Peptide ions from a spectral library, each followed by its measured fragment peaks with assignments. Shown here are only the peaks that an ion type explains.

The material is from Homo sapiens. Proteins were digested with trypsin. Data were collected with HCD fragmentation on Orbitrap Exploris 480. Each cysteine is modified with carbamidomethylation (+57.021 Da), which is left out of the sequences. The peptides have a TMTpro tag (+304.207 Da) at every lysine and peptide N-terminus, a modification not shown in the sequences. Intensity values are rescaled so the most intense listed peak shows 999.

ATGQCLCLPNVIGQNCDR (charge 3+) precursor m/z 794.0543
add_peak(158.09, 74) y1-NH3
add_peak(175.12, 483) y1
add_peak(184.11, 113) int. PN-CO
add_peak(186.09, 164) int. GQ
add_peak(212.10, 731) int. PN
add_peak(246.13, 192) int. CL-CO
add_peak(274.12, 105) int. CL
add_peak(305.21, 120) cleaved tag
add_peak(311.17, 445) int. PNV
add_peak(348.26, 71) a1
add_peak(376.25, 369) b1
add_peak(424.26, 62) int. LPNV
add_peak(450.18, 55) y3
add_peak(477.30, 374) b2
add_peak(534.32, 296) b3
add_peak(547.19, 82) y4-NH3
add_peak(564.22, 114) y4
add_peak(634.38, 130) a4
add_peak(662.38, 999) b4
add_peak(692.28, 68) y5
add_peak(732.27, 93) y6-NH3
add_peak(749.30, 651) y6
add_peak(822.41, 628) b5
add_peak(862.38, 474) y7
add_peak(907.50, 91) a6
add_peak(935.49, 303) b6
add_peak(961.45, 136) y8
add_peak(1067.53, 103) a7
add_peak(1075.49, 139) y9
add_peak(1095.52, 235) b7
add_peak(1155.52, 116) y10-NH3
add_peak(1172.55, 855) y10
add_peak(1173.55, 860) y10 iso1
add_peak(1208.61, 71) b8
add_peak(1285.63, 72) y11
add_peak(1286.63, 83) y11 iso1
Reliability: high

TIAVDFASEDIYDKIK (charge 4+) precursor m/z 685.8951
add_peak(120.08, 999) Imm-F
add_peak(136.08, 53) Imm-Y
add_peak(159.08, 34) int. AS
add_peak(171.11, 24) int. AV
add_peak(189.09, 30) int. SE-CO
add_peak(199.07, 25) int. SE-H2O
add_peak(215.10, 96) int. VD
add_peak(217.08, 61) int. SE
add_peak(235.11, 102) int. DF-CO
add_peak(245.08, 34) int. ED
add_peak(263.10, 52) int. DF
add_peak(286.14, 52) int. AVD
add_peak(305.21, 113) cleaved tag
add_peak(314.10, 22) int. SED-H2O
add_peak(332.11, 107) int. SED
add_peak(403.14, 24) int. ASED
add_peak(406.26, 140) b1
add_peak(451.32, 280) y1
add_peak(491.35, 25) a2
add_peak(498.86, 119) y3++
add_peak(501.34, 26) b2-H2O
add_peak(519.35, 286) b2
add_peak(548.34, 31) int. DK
add_peak(556.37, 127) y4++
add_peak(562.39, 22) a3
add_peak(564.40, 132) y2
add_peak(590.38, 564) b3
add_peak(637.90, 217) y5++
add_peak(689.45, 192) b4
add_peak(694.44, 55) y6++
add_peak(711.40, 59) int. YDK
add_peak(751.96, 58) y7++
add_peak(804.48, 864) b5
add_peak(816.48, 30) y8++
add_peak(824.48, 27) int. IYDK
add_peak(859.99, 63) y9++
add_peak(923.55, 22) a6
add_peak(951.55, 95) b6
add_peak(1022.58, 51) b7
add_peak(1353.69, 30) b10
Reliability: high

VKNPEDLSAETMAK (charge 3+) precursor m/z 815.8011
add_peak(305.21, 446) cleaved tag
add_peak(342.13, 99) int. PED
add_peak(376.29, 230) a1
add_peak(404.28, 515) b1
add_peak(418.80, 118) b2++
add_peak(451.32, 610) y1
add_peak(475.82, 322) b3++
add_peak(522.36, 701) y2
add_peak(547.35, 71) int. KN
add_peak(588.86, 185) b5++
add_peak(646.38, 999) b6++
add_peak(653.40, 365) y3
add_peak(702.92, 208) b7++
add_peak(746.44, 274) b8++
add_peak(754.45, 416) y4
add_peak(772.95, 109) b9-H2O++
add_peak(781.96, 116) b9++
add_peak(836.58, 104) b2
add_peak(846.48, 179) b10++
add_peak(865.48, 56) y5-H2O
add_peak(883.49, 224) y5
add_peak(887.99, 95) b11-H2O++
add_peak(888.49, 116) b11-NH3++
add_peak(897.00, 82) b11++
add_peak(950.63, 207) b3
add_peak(954.52, 172) y6
add_peak(1041.56, 224) y7
add_peak(1136.63, 296) y8-H2O
add_peak(1154.64, 156) y8
add_peak(1269.67, 69) y9
add_peak(1291.75, 127) b6
add_peak(1495.77, 119) y11
Reliability: high